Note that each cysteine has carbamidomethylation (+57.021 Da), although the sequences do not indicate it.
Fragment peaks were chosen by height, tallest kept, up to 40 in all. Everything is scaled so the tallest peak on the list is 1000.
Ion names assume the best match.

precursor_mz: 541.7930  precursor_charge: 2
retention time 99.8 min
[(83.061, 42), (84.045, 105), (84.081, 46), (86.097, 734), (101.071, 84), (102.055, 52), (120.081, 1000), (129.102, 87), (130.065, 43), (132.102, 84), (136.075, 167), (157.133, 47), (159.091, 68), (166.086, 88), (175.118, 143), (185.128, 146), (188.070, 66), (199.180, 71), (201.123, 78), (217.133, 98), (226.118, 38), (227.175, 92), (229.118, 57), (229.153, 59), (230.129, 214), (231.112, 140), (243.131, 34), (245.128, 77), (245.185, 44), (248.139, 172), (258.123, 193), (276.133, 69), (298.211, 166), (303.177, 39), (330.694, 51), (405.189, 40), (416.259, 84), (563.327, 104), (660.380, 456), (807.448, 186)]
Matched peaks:
175.118 y1
303.177 y2
416.259 y3
563.327 y4
660.380 y5
330.694 y5++
807.448 y6
276.133 b2
258.123 b2-H2O
405.189 b3-H2O
101.071 a1
248.139 a2
217.133 internal-FP-CO
245.128 internal-FP
84.045 imm. Q-NH3
86.097 imm. L/I
120.081 imm. F
Leading candidate: QFFPFLQR
Conf.: 0.99
Mods: none; Intensity explained: 65%; Neutral mass: 1081.571 Da

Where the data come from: The sample is from Danio rerio. Sample conditions: material: whole larvae; time: 6 days post fertilization. Peptides were generated by digestion with trypsin. Measured on Q Exactive.